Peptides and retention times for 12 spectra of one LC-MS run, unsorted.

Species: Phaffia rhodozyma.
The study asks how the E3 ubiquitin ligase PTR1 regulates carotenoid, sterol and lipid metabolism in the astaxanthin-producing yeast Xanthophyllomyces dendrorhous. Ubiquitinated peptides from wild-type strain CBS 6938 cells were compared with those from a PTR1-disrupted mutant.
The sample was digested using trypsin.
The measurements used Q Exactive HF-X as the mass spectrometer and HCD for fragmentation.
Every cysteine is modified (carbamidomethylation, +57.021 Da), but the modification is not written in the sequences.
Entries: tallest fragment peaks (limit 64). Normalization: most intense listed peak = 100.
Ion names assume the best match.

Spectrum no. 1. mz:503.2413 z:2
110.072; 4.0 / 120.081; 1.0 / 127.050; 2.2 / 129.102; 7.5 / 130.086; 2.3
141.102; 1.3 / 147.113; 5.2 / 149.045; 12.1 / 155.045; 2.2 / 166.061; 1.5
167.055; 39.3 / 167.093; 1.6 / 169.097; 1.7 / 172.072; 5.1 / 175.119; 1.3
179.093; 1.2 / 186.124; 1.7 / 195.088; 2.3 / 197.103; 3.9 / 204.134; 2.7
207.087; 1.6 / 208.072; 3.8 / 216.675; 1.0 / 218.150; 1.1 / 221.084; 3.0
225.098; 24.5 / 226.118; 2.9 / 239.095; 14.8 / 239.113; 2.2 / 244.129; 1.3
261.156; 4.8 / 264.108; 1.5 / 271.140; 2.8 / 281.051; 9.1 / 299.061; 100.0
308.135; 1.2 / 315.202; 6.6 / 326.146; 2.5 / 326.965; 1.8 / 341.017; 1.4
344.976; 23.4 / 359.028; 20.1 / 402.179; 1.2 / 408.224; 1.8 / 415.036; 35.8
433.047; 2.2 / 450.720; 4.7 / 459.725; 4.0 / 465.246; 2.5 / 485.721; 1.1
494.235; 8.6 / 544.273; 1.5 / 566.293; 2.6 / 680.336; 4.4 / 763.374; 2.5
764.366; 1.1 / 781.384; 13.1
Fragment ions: b2 225.10 | y8 781.38 | p-H2O²⁺ 494.24 | y1-H2O 129.10 | y1 147.11 | y3 261.16 | y9-H2O²⁺ 450.72 | y7 680.34 | y9²⁺ 459.73 | immonium H 110.07 | a2 197.10 | y2 204.13 | y6 566.29 | y5 465.25 | y8-H2O 763.37 | b3 326.15 | y1-NH3 130.09 | y4 408.22 | y2-H2O 186.12 | b2-H2O 207.09 | y3-NH3 244.13 | b3-H2O 308.14 | immonium F 120.08
Potential peptides:
  SHTNTGFGGK (prob. 99%)
Recorded at 8.4 min

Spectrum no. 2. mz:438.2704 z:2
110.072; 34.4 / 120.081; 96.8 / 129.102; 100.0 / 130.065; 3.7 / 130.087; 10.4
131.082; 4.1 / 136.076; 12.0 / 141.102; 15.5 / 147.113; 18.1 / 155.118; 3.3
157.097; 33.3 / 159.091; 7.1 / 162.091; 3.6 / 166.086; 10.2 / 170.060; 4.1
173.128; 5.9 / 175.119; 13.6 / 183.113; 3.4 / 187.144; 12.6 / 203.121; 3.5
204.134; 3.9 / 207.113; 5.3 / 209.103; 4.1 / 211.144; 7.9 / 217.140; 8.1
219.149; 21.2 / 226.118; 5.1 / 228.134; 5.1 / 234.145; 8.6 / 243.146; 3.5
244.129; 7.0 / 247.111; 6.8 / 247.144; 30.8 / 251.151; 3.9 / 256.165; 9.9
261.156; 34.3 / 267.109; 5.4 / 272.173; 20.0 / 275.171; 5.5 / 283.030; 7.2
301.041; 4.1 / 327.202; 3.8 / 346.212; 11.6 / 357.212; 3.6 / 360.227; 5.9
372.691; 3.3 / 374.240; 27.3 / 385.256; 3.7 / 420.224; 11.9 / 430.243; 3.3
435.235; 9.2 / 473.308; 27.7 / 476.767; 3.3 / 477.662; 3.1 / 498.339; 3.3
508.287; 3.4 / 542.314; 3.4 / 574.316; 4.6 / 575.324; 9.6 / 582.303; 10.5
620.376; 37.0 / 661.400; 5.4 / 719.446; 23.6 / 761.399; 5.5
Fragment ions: a2 129.10 | immonium F 120.08 | y5 620.38 | y2 261.16 | b2 157.10 | VF internal 247.14 | y4 473.31 | y3 374.24 | y6 719.45 | VF-CO internal 219.15 | y1 147.11 | VVF internal 346.21 | y1-NH3 130.09 | b3 256.17 | y2-NH3 244.13 | y6²⁺ 360.23 | LN internal 228.13 | VLN internal 327.20 | y3-NH3 357.21 | y2-H2O 243.15
Potential peptides:
  GVVFVLNK (prob. 99%)
Recorded at 64.1 min

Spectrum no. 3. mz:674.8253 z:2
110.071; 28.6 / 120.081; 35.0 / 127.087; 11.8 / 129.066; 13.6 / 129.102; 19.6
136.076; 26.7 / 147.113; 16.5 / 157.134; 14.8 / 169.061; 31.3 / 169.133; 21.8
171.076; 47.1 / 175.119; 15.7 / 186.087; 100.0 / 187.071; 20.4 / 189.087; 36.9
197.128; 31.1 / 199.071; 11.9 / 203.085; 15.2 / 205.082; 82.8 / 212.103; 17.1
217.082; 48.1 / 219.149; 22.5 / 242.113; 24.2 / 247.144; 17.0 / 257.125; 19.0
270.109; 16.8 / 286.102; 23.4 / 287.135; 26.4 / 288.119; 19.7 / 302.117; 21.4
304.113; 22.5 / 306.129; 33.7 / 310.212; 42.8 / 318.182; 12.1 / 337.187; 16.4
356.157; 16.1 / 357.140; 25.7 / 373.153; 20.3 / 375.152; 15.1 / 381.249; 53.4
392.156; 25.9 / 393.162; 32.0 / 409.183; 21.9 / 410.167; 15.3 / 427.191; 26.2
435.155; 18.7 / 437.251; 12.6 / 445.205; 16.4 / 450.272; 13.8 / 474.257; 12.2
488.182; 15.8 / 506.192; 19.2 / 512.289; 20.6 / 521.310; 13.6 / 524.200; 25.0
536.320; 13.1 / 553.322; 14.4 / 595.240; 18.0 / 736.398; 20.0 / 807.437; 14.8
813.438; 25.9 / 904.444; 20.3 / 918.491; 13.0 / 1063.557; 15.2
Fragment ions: b2 186.09 | y2 205.08 | APVL internal 381.25 | PVL internal 310.21 | y3 306.13 | y4 393.16 | b2-NH3 169.06 | b3 287.14 | b5-H2O 427.19 | b4-NH3 357.14 | y5 524.20 | STD-H2O internal 286.10 | STD internal 304.11 | PVLAM internal 512.29 | y2-H2O 187.07 | y9 904.44 | b8-H2O 736.40 | y3-H2O 288.12 | y5-H2O 506.19 | MSTD internal 435.16 | y6 595.24 | b3-NH3 270.11 | b5 445.21 | b4-H2O 356.16 | y4-H2O 375.15 | b9-H2O 807.44
Potential peptides:
  GQTSAPVLAMSTDA (prob. 99%)
Recorded at 69.2 min

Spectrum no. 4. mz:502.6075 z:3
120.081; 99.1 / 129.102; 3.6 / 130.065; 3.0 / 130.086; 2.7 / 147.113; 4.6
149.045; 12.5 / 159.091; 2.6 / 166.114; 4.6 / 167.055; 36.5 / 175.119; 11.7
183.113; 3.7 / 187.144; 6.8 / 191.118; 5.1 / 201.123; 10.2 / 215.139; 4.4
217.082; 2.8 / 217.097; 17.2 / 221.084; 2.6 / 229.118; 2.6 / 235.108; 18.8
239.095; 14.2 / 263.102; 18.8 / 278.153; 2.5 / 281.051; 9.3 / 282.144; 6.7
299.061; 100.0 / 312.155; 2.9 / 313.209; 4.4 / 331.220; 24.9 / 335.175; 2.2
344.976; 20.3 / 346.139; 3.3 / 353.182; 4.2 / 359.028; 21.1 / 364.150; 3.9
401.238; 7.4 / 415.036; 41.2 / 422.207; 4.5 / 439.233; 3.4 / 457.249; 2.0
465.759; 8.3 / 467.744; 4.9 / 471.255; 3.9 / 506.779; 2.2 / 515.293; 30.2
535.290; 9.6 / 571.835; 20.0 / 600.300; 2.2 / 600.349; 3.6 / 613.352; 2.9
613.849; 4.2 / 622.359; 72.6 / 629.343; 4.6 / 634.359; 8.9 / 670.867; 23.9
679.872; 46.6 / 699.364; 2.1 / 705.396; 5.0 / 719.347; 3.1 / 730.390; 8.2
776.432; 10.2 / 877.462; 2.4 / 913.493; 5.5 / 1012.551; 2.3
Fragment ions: immonium F 120.08 | y9²⁺ 622.36 | y10²⁺ 679.87 | y7²⁺ 515.29 | y2 331.22 | y10-H2O²⁺ 670.87 | y8²⁺ 571.84 | a2 235.11 | b2 263.10 | y1 175.12 | VE-CO internal 201.12 | y6²⁺ 465.76 | y5²⁺ 401.24 | TL-CO internal 187.14 | y2²⁺ 166.11 | y2-H2O 313.21 | TL internal 215.14 | y9-NH3²⁺ 613.85 | b3 364.15 | VEK(+114.04) internal 471.26 | b3-H2O 346.14 | y9-H2O²⁺ 613.35 | DT internal 217.08 | VE internal 229.12 | y7-NH3 1012.55 | EK(+114.04)ID internal 600.30 | y7-NH3²⁺ 506.78 | y6-NH3²⁺ 457.25
Potential peptides:
  FDTLVEK(+114.04)IDRR (prob. 99%)
Recorded at 57.1 min

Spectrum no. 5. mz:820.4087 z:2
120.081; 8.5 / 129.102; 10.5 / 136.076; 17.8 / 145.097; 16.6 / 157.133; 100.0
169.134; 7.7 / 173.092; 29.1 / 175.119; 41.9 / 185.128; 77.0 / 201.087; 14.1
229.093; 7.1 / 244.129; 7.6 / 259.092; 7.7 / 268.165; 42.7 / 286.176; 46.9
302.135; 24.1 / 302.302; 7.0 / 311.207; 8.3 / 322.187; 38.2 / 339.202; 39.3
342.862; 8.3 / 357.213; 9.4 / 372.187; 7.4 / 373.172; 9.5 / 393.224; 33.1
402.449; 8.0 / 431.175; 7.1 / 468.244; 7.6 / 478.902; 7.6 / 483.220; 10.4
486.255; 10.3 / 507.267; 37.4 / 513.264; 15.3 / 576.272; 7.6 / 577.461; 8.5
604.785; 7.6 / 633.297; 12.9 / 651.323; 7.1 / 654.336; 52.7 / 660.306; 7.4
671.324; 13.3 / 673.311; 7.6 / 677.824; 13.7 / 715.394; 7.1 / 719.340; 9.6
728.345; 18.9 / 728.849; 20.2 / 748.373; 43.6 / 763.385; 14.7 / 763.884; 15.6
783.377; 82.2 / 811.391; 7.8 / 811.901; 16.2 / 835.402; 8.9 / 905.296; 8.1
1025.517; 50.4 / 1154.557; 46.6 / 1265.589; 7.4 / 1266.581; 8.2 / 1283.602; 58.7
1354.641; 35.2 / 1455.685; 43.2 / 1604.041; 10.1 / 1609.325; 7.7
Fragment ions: a2 157.13 | y6 783.38 | b2 185.13 | y9 1283.60 | y5 654.34 | y7 1025.52 | b3 286.18 | y8 1154.56 | y11 1455.69 | b3-H2O 268.17 | y1 175.12 | b4-H2O 339.20 | y2 322.19 | y4 507.27 | y10 1354.64 | y3 393.22 | TA internal 173.09 | TAE internal 302.14 | y11²⁺+i 728.85 | y11²⁺ 728.35 | TA-CO internal 145.10 | p-NH3²⁺ 811.90 | y7²⁺ 513.26 | AE internal 201.09 | y10²⁺ 677.82 | y9-H2O²⁺ 633.30 | b5 486.26 | y11-H2O²⁺ 719.34 | b4 357.21 | immonium F 120.08 | y9-NH3 1266.58 | EE internal 259.09 | b5-H2O 468.24 | y9-H2O 1265.59 | EK(+114.04) internal 372.19 | TAEE internal 431.18
Potential peptides:
  AITAEEK(+114.04)EFNAFR (prob. 99%)
Recorded at 66.3 min

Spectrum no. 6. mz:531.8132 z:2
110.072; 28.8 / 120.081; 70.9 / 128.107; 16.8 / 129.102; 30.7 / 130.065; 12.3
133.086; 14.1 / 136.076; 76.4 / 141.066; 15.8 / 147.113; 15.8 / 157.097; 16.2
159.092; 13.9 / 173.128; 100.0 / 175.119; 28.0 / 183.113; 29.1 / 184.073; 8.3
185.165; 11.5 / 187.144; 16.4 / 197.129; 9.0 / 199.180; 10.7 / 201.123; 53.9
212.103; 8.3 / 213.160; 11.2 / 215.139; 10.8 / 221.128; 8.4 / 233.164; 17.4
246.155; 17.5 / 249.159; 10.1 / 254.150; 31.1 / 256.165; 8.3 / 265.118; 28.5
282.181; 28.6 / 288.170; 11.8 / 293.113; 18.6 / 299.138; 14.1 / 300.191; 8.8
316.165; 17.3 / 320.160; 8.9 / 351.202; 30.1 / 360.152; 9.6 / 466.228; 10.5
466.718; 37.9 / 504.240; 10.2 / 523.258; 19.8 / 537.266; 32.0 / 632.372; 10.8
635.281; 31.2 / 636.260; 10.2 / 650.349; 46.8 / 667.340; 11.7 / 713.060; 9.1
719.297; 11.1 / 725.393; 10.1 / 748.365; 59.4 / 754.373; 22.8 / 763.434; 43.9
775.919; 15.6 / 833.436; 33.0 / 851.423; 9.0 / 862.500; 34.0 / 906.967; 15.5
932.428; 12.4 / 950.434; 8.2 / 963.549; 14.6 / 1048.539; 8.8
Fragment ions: a2 173.13 | immonium F 120.08 | b2 201.12 | y6 650.35 | y7 763.43 | y8 862.50 | y5 537.27 | y1-H2O 129.10 | y3 351.20 | b2-H2O 183.11 | b3-H2O 282.18 | y1 147.11 | y9 963.55 | y4 466.23 | b3 300.19
Potential peptides:
  VTVLIADGFK (prob. 99%)
Recorded at 77.7 min

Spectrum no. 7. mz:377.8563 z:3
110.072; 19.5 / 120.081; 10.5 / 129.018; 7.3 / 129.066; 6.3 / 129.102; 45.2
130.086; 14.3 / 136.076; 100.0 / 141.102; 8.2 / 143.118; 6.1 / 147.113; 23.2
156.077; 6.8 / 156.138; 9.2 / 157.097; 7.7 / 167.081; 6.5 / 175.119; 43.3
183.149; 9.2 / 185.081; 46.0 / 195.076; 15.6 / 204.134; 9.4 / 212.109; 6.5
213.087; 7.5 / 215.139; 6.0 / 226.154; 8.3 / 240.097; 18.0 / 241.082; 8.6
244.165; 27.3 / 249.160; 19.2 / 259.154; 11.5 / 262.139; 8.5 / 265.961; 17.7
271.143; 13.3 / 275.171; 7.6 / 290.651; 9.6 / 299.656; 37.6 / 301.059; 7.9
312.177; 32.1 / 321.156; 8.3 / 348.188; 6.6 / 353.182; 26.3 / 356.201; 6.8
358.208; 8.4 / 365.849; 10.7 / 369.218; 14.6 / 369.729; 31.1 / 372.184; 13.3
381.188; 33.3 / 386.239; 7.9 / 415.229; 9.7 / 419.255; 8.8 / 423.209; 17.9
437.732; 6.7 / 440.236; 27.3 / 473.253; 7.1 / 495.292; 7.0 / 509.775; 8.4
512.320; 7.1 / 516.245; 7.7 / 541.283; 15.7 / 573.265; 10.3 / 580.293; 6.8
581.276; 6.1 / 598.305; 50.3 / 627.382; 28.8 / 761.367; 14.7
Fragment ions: immonium Y 136.08 | y5 598.31 | y1 175.12 | y5²⁺ 299.66 | y6²⁺ 381.19 | y2 312.18 | y3 440.24 | b3-H2O 353.18 | immonium H 110.07 | b2-H2O 240.10 | y3-NH3 423.21 | y4 541.28 | y6 761.37 | y4²⁺ 271.14 | p-NH3³⁺ 372.18 | b5-H2O 573.27 | y5-H2O²⁺ 290.65 | b2-NH3 241.08 | y4-H2O²⁺ 262.14 | b4-H2O 516.25 | y5-H2O 580.29 | y7²⁺ 437.73 | y3-NH3²⁺ 212.11 | y5-NH3 581.28
Potential peptides:
  QELYGTQHR (prob. 99%)
Recorded at 15.6 min

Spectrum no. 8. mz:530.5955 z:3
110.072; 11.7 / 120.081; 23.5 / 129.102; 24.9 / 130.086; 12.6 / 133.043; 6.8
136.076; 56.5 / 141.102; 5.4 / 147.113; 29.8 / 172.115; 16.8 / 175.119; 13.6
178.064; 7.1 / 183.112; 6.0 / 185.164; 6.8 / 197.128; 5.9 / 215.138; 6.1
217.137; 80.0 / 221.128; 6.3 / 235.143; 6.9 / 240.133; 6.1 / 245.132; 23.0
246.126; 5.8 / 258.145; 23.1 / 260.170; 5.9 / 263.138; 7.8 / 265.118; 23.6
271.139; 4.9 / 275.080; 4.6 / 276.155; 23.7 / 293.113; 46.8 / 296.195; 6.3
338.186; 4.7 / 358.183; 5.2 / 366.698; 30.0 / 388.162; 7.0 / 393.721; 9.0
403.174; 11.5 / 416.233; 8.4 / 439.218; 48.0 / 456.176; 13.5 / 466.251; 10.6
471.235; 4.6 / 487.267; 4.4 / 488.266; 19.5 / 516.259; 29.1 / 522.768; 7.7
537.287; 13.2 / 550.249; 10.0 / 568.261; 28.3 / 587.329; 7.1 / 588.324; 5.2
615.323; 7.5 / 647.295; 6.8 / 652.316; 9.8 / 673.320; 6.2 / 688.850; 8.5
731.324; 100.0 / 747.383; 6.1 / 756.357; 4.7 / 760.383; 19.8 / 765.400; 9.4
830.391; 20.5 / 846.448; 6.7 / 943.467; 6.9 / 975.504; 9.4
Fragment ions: y5 731.32 | a2 217.14 | immonium Y 136.08 | y3 439.22 | YE internal 293.11 | y1 147.11 | IK(+114.04)C internal 516.26 | y4 568.26 | y1-H2O 129.10 | y2 276.16 | YE-CO internal 265.12 | y2-H2O 258.15 | b2 245.13 | y6 830.39 | b5 760.38 | YEY internal 456.18 | y1-NH3 130.09 | K(+114.04)C internal 403.17 | y4-H2O 550.25 | VY internal 263.14 | K(+114.04)CLV internal 615.32 | y7 943.47 | VY-CO internal 235.14 | immonium C(cam) 133.04 | b4 647.30 | y9²⁺ 673.32 | b3 487.27
Potential peptides:
  MIK(+114.04)CLVYEYEK (prob. 99%)
Recorded at 64.3 min

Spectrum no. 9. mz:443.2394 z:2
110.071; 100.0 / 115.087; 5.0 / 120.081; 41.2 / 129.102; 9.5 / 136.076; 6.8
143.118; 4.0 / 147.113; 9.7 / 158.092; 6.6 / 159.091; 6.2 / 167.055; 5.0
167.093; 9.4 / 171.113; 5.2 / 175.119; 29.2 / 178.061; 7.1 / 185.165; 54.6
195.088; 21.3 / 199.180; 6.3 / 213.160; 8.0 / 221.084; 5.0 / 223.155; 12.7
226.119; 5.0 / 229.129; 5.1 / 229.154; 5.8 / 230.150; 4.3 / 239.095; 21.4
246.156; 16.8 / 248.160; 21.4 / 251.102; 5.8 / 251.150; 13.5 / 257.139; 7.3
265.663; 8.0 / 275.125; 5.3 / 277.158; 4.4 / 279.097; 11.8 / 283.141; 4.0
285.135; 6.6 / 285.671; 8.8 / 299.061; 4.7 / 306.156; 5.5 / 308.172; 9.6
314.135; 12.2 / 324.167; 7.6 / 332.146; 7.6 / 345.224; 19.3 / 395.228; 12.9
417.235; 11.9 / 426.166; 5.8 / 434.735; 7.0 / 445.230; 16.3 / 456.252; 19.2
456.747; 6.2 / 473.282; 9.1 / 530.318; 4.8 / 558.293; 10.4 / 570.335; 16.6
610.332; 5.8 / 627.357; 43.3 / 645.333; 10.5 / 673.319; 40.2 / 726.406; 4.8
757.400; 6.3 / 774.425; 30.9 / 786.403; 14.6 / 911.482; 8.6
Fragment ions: a2 185.17 | immonium F 120.08 | y5 673.32 | y2 248.16 | y6 786.40 | y3 395.23 | y4 558.29 | y1 147.11 | y1-H2O 129.10 | b2 213.16 | immonium Y 136.08 | DYF internal 426.17 | y2-H2O 230.15
Potential peptides:
  VIDYFTK (prob. 99%)
Probable co-eluting peptide: LGHHIISVHFGPQVAR/4 at m/z 442.75, with b2 171.11 | y1 175.12 | y2 246.16 | b3 308.17 | y3 345.22 | b4 445.23 | y4 473.28 | y5 570.34 | y6 627.36 | y7 774.43 | y8 911.48
Recorded at 53.3 min

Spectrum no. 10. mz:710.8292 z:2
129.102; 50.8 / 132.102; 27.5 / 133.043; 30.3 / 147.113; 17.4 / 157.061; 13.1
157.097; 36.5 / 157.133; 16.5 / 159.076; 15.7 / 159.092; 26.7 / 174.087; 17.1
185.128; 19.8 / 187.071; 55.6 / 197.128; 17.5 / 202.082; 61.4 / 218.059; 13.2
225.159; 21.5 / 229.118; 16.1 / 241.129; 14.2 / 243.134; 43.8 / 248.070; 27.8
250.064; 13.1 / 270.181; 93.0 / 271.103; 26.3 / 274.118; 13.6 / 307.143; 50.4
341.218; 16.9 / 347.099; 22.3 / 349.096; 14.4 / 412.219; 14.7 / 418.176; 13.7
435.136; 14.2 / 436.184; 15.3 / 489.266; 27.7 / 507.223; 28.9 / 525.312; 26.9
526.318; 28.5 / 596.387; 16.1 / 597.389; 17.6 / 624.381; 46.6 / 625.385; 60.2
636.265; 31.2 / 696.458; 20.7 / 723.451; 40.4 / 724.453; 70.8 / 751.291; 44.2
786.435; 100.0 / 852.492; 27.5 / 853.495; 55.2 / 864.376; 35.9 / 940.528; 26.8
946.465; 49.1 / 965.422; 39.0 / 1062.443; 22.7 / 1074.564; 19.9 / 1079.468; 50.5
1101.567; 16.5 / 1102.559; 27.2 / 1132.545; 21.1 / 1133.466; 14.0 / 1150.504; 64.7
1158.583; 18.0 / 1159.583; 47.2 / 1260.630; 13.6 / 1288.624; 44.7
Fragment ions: y7 786.44 | b2 202.08 | y1-H2O 129.10 | y8 946.47 | immonium C(cam) 133.04 | y4 489.27 | immonium W 159.09 | b3-H2O 271.10 | y9 1132.55 | y1 147.11 | a2 174.09
Potential peptides:
  NSSWCPTVNIDK (prob. 99%)
Probable co-eluting peptide: GVIANTLDEAECK/2 at m/z 710.34, with b2 157.10 | b3 270.18 | y2 307.14 | b4 341.22 | y3 436.18 | y4 507.22 | y5 636.27 | y6 751.29 | y7 864.38 | y8 965.42 | y9 1079.47 | y10 1150.50
Recorded at 62.3 min

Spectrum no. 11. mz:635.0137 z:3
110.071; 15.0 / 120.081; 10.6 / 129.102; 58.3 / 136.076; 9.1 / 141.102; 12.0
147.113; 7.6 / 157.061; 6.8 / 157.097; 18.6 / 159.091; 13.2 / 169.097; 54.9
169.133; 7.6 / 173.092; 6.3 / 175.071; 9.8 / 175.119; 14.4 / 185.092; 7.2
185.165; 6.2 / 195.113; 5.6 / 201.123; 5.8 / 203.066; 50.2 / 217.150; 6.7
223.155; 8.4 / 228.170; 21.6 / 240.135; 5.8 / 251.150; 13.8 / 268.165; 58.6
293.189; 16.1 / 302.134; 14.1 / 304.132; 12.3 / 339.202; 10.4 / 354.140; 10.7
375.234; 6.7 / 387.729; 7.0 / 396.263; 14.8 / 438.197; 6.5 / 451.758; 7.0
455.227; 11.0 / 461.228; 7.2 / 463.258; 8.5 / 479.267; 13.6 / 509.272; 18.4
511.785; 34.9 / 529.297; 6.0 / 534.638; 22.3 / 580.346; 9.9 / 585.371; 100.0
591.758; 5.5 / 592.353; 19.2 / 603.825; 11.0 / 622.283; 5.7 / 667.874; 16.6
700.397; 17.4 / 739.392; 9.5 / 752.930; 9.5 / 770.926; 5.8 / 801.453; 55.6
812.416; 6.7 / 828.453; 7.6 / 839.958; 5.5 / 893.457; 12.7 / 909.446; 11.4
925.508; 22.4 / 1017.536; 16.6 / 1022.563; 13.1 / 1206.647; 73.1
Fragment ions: y5 585.37 | y11 1206.65 | VPA internal 268.17 | y15²⁺ 801.45 | PA internal 169.10 | b2 203.07 | y9²⁺ 511.79 | y8 925.51 | y15³⁺ 534.64 | VK internal 228.17 | PS-CO internal 157.10 | y6 700.40 | y12²⁺ 667.87 | y5²⁺ 293.19 | PAVK internal 396.26 | y1 175.12 | b3 302.13 | y9 1022.56 | PA-CO internal 141.10 | y11²⁺ 603.83 | PAVKPS internal 580.35 | a2 175.07 | y14²⁺ 752.93 | y8²⁺ 463.26 | y7 828.45 | PS internal 185.09 | y3 375.23 | PPQD internal 438.20 | LS internal 201.12 | PSPPQD internal 622.28 | PP internal 195.11
Potential peptides:
  SDVPAVKPSPPQDPLSLR (prob. 99%)
Recorded at 69.0 min

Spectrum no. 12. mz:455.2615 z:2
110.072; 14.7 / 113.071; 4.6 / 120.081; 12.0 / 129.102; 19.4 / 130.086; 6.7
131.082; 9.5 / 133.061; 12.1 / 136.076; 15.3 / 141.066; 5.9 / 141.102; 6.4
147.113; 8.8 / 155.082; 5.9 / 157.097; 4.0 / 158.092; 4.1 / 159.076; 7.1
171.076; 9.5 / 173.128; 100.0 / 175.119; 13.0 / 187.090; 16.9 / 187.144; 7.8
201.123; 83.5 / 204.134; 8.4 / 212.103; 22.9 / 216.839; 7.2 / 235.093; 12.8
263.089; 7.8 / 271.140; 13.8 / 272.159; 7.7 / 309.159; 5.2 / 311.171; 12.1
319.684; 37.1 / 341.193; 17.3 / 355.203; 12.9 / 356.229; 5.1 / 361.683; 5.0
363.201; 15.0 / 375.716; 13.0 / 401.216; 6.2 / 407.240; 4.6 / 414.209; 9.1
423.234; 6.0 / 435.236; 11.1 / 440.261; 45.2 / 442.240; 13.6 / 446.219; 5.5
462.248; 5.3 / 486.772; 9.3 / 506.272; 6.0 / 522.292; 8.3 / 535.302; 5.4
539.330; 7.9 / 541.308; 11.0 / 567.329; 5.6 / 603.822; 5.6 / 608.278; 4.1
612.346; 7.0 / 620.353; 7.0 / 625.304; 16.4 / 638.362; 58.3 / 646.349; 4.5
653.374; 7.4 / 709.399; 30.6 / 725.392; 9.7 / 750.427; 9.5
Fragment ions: a2 173.13 | b2 201.12 | y6 638.36 | y6²⁺ 319.68 | y7 709.40 | y1-H2O 129.10 | y3 341.19 | immonium H 110.07 | y7²⁺ 355.20 | y6-NH3²⁺ 311.17 | PSLH internal 435.24 | y5 541.31 | y1 147.11 | y2 204.13 | b3 272.16 | y6-H2O 620.35 | y1-NH3 130.09
Potential peptides:
  SLAPSLHGK (prob. 99%)
Recorded at 21.7 min